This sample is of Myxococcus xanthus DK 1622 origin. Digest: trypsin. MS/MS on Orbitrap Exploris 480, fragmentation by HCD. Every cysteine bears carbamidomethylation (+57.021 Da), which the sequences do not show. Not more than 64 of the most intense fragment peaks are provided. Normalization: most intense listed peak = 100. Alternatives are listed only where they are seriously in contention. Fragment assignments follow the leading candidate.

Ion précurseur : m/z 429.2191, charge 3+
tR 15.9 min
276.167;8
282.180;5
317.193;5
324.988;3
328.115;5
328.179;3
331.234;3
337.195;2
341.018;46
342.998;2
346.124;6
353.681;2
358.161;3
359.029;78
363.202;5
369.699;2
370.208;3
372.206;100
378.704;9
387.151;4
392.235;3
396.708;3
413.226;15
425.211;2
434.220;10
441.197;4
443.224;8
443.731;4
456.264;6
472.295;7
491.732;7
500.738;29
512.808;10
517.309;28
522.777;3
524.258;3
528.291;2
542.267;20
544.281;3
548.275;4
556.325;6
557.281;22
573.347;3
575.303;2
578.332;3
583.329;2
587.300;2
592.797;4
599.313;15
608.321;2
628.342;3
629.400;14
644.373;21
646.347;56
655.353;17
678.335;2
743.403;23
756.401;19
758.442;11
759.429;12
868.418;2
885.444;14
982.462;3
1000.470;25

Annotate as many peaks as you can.
y2 +TR 276.167, y3 +H 413.226, y4 +E 542.267, y5 +L 655.353, y5++ 328.179, y6 +T 756.401, y6++ 378.704, y7 +E 885.444, y7++ 443.224, y8 +D 1000.470, y8++ 500.738, y9++ +I 557.281, y10++ +A 592.797, y4-H2O 524.258, y6-H2O++ 369.699, y7-NH3 868.418, y7-H2O++ 434.220, y8-H2O 982.462, y8-H2O++ 491.732, y9-H2O++ 548.275, int. DET-H2O 328.115, int. DET 346.124, int. IDE 358.161

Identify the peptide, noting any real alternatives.
TAIDETLEHTR
Estimated confidence: confident, 99%
Not ruled out: none

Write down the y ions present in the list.
y2, y3, y4, y5, y6, y7, y8, y9 and y10.

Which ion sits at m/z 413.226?
The signal at m/z 413.226 is annotated y3: the last 3 residues (HTR), charge 1+.